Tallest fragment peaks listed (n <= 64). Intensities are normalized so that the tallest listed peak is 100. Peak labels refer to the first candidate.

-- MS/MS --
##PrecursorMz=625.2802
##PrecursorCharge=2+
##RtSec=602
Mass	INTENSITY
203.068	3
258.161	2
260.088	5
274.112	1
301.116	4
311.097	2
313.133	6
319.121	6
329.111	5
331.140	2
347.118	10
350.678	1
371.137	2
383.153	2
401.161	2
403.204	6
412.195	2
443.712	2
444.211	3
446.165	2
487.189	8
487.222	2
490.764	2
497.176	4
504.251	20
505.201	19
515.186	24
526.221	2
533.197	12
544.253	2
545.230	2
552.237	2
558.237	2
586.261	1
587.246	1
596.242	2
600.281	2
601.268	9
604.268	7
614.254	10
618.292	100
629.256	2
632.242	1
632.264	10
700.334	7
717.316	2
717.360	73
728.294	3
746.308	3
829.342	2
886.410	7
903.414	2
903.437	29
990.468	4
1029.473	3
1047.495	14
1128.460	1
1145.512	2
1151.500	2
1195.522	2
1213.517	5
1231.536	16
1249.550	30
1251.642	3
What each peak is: 403.20 -> y3 +NNR, 504.25 -> y4 +T, 618.29 -> y5 +N, 717.36 -> y6 +V, 903.44 -> y7 +W, 990.47 -> y8 +S, 1047.50 -> y9 +G, 203.07 -> b2 +SD, 260.09 -> b3 +G, 347.12 -> b4 +S, 533.20 -> b5 +W, 632.26 -> b6 +V, 746.31 -> b7 +N, 487.22 -> y4-NH3, 600.28 -> y5-H2O, 601.27 -> y5-NH3, 700.33 -> y6-NH3, 886.41 -> y7-NH3, 443.71 -> y7-NH3++, 1029.47 -> y9-H2O, 329.11 -> b4-H2O, 515.19 -> b5-H2O, 614.25 -> b6-H2O, 728.29 -> b7-H2O, 829.34 -> b8-H2O, 319.12 -> a4, 505.20 -> a5, 604.27 -> a6, 1249.55 -> precursor, 331.14 -> GSW internal, 446.17 -> DGSW internal
Shortlist:
- SDGSWVNTNNR - 99%
Calculated monoisotopic mass: 1248.5483 Da; Mass error: -2.0 ppm; Matched intensity: 82%; Protein's organism: Akkermansia muciniphila; Neutral mass: 1248.546 Da

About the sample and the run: The biological material was derived from Akkermansia muciniphila ATCC BAA-835. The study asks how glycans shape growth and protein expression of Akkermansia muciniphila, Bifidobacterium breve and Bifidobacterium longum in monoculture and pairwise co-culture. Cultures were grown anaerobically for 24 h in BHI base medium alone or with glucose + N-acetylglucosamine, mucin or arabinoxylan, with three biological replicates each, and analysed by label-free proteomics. Conditions of this sample: strain: ATCC BAA-835; treatment: monoculture; medium: BHI base medium; material: cell pellet; time: 24 h. Protease for the digest: trypsin. Mass spectrometer: timsTOF Pro.